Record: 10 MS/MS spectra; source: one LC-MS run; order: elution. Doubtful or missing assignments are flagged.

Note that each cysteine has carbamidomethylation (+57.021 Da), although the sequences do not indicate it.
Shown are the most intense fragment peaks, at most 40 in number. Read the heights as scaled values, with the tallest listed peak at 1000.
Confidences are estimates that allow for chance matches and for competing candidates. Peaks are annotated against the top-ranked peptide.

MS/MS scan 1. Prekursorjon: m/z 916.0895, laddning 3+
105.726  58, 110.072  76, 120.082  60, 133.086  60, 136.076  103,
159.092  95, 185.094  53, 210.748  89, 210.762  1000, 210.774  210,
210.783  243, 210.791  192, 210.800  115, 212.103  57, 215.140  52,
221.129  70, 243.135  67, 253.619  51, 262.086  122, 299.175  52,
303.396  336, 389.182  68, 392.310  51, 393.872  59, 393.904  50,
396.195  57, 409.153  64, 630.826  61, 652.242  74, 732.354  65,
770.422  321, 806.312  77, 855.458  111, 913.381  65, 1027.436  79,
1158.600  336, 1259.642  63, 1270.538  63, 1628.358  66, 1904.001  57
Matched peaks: 770.422 (y7), 1158.600 (y10 +PYQ), 1259.642 (y11 +T), 262.086 (b2 +NM[Oxidation]), 409.153 (b3 +F), 652.242 (b5 +EN), 806.312 (b7 +PG), 389.182 (internal WTT), 120.082 (F immonium), 136.076 (Y immonium), 159.092 (W immonium)
Proposed peptide: NM[Oxidation]FENPGWTTQYTPYQPEIAQGR isolated at M+2
Estimated probability: 85%
Next best: none
Mods: oxidation on M2
Calculated monoisotopic mass: 2743.2337 Da
Protein: Glycine cleavage system P protein (Gldc, Q9VH09)
Precursor neutral mass: 2745.247 Da (M+2 peak)

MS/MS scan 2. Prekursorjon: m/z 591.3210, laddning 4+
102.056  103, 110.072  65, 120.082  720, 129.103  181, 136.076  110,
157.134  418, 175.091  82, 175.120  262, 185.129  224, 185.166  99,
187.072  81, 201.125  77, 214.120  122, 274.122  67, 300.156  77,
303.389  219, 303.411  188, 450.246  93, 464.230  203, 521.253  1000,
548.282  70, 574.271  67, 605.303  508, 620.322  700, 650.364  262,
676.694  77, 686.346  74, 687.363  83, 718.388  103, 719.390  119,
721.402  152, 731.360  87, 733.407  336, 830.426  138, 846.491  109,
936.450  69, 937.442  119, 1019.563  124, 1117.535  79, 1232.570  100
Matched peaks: 175.120 (y1 +R), 464.230 (y4 +GMT), 521.253 (y5 +G), 620.322 (y6 +V), 733.407 (y7 +L), 846.491 (y8 +L), 185.129 (b2 +AL), 1117.535 (b11), 157.134 (a2), 187.072 (internal DA), 201.125 (internal LS), 214.120 (internal VGG), 300.156 (internal AEV), 102.056 (E immonium)
Proposed peptide: ALSDAEVSKSEIGEVLLVGGMTR isolated at M+1
Estimated probability: 90%
Next best: none
Mods: none
Calculated monoisotopic mass: 2360.2257 Da
Protein: Heat shock 70 kDa protein cognate 5 (Hsc70-5, P29845)
Precursor neutral mass: 2361.255 Da (M+1 peak)

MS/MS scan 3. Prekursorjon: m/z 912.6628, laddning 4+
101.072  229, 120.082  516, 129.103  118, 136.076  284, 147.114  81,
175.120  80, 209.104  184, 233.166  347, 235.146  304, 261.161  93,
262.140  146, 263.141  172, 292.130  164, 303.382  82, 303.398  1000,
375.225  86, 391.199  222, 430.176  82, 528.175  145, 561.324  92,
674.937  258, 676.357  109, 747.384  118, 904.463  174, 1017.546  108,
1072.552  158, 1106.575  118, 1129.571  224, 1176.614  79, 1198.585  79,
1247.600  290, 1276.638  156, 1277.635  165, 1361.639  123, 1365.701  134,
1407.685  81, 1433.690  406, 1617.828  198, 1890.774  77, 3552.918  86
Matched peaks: 147.114 (y1 +K), 747.384 (y7), 1072.552 (y10 +PDI), 1129.571 (y11 +G), 1276.638 (y12 +F), 1407.685 (y13 +M), 261.161 (b2 +LF), 129.103 (y1-H2O), 233.166 (a2), 101.072 (Q immonium), 120.082 (F immonium), 136.076 (Y immonium), 1277.635 (y12 13C)
Proposed peptide: LFDCSLDQTDMHGESPYEIMFGPDICGPGTKK isolated at M+2
Estimated probability: 60%
Next best: none
Precursor neutral mass: 3646.622 Da (M+2 peak)

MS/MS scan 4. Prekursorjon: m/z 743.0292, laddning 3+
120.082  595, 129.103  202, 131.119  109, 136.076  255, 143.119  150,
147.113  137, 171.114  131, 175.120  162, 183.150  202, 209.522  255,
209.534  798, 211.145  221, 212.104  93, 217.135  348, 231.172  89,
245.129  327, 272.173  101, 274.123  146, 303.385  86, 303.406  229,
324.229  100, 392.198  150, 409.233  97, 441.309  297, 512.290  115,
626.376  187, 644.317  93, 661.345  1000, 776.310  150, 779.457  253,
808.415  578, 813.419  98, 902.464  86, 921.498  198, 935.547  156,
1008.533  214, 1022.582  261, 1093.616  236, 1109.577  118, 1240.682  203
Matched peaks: 175.120 (y1 +R), 661.345 (y5), 808.415 (y6 +F), 921.498 (y7 +L), 1008.533 (y8 +S), 1109.577 (y9 +T), 274.123 (b2 +IC), 776.310 (b7), 644.317 (y5-NH3), 392.198 (internal FPF), 120.082 (F immonium)
Proposed peptide: ICNMGAEIGATTSLFPFNQR
Estimated probability: 90%
Next best: none
Mods: only the fixed ones
Calculated monoisotopic mass: 2226.0562 Da
Protein: Aconitate hydratase, mitochondrial (mAcon1, Q9VIE8)
Precursor neutral mass: 2226.066 Da

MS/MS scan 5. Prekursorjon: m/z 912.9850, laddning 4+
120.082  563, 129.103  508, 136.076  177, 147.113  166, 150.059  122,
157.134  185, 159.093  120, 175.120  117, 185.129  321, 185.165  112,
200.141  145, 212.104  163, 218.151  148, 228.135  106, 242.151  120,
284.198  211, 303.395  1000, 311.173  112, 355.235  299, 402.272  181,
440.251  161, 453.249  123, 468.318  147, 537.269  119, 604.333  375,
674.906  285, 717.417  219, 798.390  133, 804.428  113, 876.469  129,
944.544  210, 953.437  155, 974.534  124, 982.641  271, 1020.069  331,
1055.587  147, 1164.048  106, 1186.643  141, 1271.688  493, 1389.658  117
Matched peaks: 147.113 (y1 +K), 218.151 (y2 +A), 402.272 (y4 +AI), 604.333 (y6 +SD), 717.417 (y7 +I), 944.544 (y9 +NL), 1020.069 (y19++), 1055.587 (y20++ +A), 200.141 (b2 +AK), 804.428 (b8), 974.534 (b10 +AV), 1389.658 (b15), 129.103 (y1-H2O), 228.135 (internal AVG), 453.249 (internal PNIQ), 120.082 (F immonium)
Proposed peptide: AKFGLDATAVGDEGGFAPNIQSNKEALNLISDAIAK isolated at M+3
Estimated probability: 90%
Next best: none
Mods: none
Calculated monoisotopic mass: 3644.8686 Da
Protein: Enolase (Eno, P15007)
Precursor neutral mass: 3647.911 Da (M+3 peak)

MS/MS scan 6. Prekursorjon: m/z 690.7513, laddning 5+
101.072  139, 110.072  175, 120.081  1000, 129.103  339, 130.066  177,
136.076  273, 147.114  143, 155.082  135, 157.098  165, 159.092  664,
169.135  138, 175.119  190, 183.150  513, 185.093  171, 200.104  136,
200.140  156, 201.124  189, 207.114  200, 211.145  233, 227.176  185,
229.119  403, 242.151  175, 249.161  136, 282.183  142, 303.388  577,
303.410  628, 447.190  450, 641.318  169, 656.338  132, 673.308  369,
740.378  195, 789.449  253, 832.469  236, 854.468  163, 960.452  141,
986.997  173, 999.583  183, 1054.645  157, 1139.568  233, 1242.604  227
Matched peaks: 147.114 (y1 +K), 986.997 (y16++), 1139.568 (y19++ +ASF), 229.119 (b2 +LD), 960.452 (b8), 129.103 (y1-H2O), 201.124 (a2), 282.183 (internal PIA), 447.190 (internal PSFD), 110.072 (H immonium), 120.081 (F immonium), 136.076 (Y immonium), 159.092 (W immonium)
Proposed peptide: LDVPSFDWPIASFPEYRYPLDENVAHNKK isolated at M+2
Estimated probability: 60%
Next best: none
Precursor neutral mass: 3448.720 Da (M+2 peak)

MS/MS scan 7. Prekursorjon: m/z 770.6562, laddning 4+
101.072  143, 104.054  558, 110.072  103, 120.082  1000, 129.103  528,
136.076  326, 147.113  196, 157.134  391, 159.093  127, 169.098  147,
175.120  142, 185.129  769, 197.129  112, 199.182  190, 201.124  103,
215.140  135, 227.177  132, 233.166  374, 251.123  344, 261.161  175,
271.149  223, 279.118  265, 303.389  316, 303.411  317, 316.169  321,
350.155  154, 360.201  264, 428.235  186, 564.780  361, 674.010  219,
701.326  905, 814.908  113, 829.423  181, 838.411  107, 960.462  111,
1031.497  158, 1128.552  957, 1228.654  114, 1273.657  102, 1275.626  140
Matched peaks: 175.120 (y1 +R), 360.201 (y3 +AN), 701.326 (y6 +PED), 829.423 (y7 +K), 960.462 (y8 +M), 1031.497 (y9 +A), 1128.552 (y10 +P), 564.780 (y10++), 1275.626 (y11 +F), 185.129 (b2 +LA), 316.169 (b3 +M), 1228.654 (b22-H2O++), 157.134 (a2), 169.098 (internal PA), 197.129 (internal LT-H2O), 199.182 (internal LL-CO), 215.140 (internal LT), 227.177 (internal LL), 233.166 (internal FL-CO), 251.123 (internal MF-CO), 261.161 (internal FL), 279.118 (internal MF), 350.155 (internal AMF), 428.235 (internal PAMK), 104.054 (M immonium), 120.082 (F immonium)
Proposed peptide: LAMFLTDSNNIKEVLLFPAMKPEDANR isolated at M+2
Estimated probability: 85%
Next best: none
Mods: none
Calculated monoisotopic mass: 3076.5726 Da
Precursor neutral mass: 3078.596 Da (M+2 peak)

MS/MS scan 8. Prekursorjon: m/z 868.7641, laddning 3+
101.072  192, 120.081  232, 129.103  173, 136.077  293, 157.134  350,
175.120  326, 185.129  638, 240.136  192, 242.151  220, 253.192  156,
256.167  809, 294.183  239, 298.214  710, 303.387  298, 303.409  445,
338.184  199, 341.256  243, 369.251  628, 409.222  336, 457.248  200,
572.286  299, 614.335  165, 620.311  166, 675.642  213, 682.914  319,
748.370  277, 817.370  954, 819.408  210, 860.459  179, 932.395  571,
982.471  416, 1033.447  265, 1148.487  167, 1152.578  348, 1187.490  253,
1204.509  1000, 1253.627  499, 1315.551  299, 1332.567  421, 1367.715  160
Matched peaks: 175.120 (y1 +R), 338.184 (y2 +Y), 409.222 (y3 +A), 572.286 (y4 +Y), 817.370 (y7 +GGM), 932.395 (y8 +D), 1033.447 (y9 +T), 1204.509 (y11 +GN), 1332.567 (y12 +Q), 256.167 (b3 +AAI), 369.251 (b4 +I), 614.335 (b6 +NM), 1187.490 (y11-NH3), 1315.551 (y12-NH3), 341.256 (a4), 157.134 (internal AI-CO), 185.129 (internal AI), 242.151 (internal IQ), 298.214 (internal AII), 101.072 (Q immonium), 136.077 (Y immonium)
Proposed peptide: AAIINMSSILGSIQGNTDGGMYAYR isolated at M+1
Estimated probability: 98%
Next best: none
Mods: none
Calculated monoisotopic mass: 2602.2520 Da
Protein: LD36273p (sni, Q9W3H4)
Precursor neutral mass: 2603.270 Da (M+1 peak)

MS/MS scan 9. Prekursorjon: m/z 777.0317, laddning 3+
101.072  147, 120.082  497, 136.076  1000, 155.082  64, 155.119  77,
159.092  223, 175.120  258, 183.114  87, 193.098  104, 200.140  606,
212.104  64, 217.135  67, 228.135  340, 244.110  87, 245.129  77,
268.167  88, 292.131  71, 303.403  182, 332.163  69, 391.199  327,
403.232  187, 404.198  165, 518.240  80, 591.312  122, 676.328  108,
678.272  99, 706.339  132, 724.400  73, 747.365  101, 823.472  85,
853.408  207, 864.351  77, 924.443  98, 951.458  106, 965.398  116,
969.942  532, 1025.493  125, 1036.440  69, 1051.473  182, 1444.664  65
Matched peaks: 175.120 (y1 +R), 403.232 (y3 +ID), 676.328 (y6 +TGD), 747.365 (y7 +A), 951.458 (y9 +GF), 1444.664 (y13), 969.942 (y17++), 1051.473 (y18++ +Y), 228.135 (b2 +NL), 391.199 (b3 +Y), 200.140 (a2), 217.135 (internal PF-CO), 245.129 (internal PF), 292.131 (internal YQ), 101.072 (Q immonium), 120.082 (F immonium), 136.076 (Y immonium)
Proposed peptide: NLYPFIDMAYQGFATGDIDR + a sodium ion in place of a proton (+21.982 Da) (site open)
Estimated probability: 40%
Next best: none
Precursor neutral mass: 2328.073 Da

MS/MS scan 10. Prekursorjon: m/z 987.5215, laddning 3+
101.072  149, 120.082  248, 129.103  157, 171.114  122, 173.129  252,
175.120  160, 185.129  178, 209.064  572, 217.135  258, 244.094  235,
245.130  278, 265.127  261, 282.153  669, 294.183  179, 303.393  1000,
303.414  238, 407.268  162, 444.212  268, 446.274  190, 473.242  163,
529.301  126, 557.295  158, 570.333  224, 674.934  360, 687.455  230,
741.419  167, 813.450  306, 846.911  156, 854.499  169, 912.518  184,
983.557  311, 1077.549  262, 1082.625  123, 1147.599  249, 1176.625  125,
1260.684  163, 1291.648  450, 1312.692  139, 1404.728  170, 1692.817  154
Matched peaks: 294.183 (y2 +FK), 407.268 (y3 +L), 570.333 (y4 +Y), 1077.549 (y8), 1176.625 (y9 +V), 1291.648 (y10 +D), 1404.728 (y11 +I), 813.450 (b9), 912.518 (b10 +V), 983.557 (b11 +A), 1082.625 (b12 +V), 129.103 (y1-H2O), 473.242 (internal DPFI), 120.082 (F immonium)
Proposed peptide: AAIDKGASVVAVNDPFIDVNYMVYLFK isolated at M+1
Estimated probability: 75%
Next best: AAIDKGASVVAVN[Deamidated]DPFIDVNYMVYLFK - 10%
The extra dalton could be deamidation or an isotope peak.
Protein: Glyceraldehyde-3-phosphate dehydrogenase 1 (Gapdh1, P07486)
Precursor neutral mass: 2959.543 Da (M+1 peak)

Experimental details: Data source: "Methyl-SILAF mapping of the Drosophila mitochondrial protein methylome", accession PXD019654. Organism(s): Drosophila melanogaster. Cleaved with trypsin. Precursors were fragmented using HCD.